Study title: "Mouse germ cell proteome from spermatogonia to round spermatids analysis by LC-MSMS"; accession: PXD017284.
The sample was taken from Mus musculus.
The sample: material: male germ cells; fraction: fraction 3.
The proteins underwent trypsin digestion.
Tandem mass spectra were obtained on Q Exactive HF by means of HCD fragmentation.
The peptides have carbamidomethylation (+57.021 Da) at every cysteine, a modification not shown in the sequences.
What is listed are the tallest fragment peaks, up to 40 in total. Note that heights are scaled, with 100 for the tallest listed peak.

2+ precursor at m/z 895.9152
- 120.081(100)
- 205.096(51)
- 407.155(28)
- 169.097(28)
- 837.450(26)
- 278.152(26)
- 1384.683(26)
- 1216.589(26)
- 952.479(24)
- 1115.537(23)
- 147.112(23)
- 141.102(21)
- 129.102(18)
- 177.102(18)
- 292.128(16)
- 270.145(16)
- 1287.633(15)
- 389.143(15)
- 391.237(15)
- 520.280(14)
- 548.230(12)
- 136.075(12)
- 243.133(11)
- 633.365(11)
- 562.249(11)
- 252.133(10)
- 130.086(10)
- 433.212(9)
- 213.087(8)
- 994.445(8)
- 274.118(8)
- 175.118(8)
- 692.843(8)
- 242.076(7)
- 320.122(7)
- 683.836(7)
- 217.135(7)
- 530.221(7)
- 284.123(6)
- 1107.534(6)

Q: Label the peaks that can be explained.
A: y1 +K at 147.112; y2 +M at 278.152; y3 +I at 391.237; y4 +E at 520.280; y5 +L at 633.365; y7 +GF at 837.450; y8 +N[Deamidated] at 952.479; y9 +Y at 1115.537; y10 +T at 1216.589; y11 +A at 1287.633; y12 +P at 1384.683; y12^2+ at 692.843; b2 +FG at 205.096; b3 +S at 292.128; b4 +D at 407.155; y1-H2O at 129.102; y1-NH3 at 130.086; y12-H2O^2+ at 683.836; b3-H2O at 274.118; b4-H2O at 389.143; a2 at 177.102; int. PA-CO at 141.102; int. PA at 169.097; int. DP at 213.087; int. LE at 243.133; int. PAT-H2O at 252.133; int. PAT at 270.145; int. DPA at 284.123; int. N[Deamidated]GF at 320.122; int. PATYN[Deamidated] at 548.230; Imm-F at 120.081; Imm-Y at 136.075

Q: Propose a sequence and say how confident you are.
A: FGSDPATYN[Deamidated]GFLEIMK
ID confidence: very high, 99%

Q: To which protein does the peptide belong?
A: Paired amphipathic helix protein Sin3b (Sin3b, Q62141), residues 48 to 63.